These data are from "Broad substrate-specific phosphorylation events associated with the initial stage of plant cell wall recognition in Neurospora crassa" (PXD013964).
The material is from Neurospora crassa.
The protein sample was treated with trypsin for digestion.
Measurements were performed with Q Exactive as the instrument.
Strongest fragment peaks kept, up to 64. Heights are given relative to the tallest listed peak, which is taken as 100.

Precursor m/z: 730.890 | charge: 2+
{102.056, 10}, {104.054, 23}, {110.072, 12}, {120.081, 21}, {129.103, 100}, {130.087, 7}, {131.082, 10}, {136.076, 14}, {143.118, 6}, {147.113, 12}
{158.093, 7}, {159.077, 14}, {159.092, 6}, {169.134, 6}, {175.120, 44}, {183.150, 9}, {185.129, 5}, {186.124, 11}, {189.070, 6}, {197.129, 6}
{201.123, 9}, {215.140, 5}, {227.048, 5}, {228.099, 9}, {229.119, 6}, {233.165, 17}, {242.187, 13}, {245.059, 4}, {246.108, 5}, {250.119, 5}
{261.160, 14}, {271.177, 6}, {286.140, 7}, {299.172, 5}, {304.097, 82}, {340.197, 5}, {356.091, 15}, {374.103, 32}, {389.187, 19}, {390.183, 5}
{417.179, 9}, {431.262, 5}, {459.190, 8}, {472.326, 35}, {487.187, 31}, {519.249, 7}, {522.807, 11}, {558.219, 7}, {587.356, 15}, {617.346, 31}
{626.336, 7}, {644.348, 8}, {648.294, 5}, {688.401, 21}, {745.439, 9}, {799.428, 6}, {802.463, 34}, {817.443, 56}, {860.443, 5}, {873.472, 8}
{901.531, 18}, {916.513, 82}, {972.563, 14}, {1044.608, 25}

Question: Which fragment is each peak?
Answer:
m/z 175.120: y1 +R
m/z 472.326: y4 +ALL
m/z 587.356: y5 +D
m/z 688.401: y6 +T
m/z 817.443: y7 +E
m/z 916.513: y8 +V
m/z 1044.608: y9 +K
m/z 522.807: y9^2+
m/z 189.070: b2 +MG
m/z 304.097: b3 +D
m/z 417.179: b4 +L
m/z 644.348: b6 +KV
m/z 158.093: y1-NH3
m/z 271.177: y2-NH3
m/z 799.428: y7-H2O
m/z 626.336: b6-H2O
m/z 389.187: a4
m/z 185.129: int. AL
m/z 201.123: int. DL-CO
m/z 229.119: int. DL
m/z 242.187: int. LK
m/z 286.140: int. GDL
m/z 102.056: Imm-E
m/z 104.054: Imm-M

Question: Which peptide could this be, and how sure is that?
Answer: MGDLKVETDALLR [high]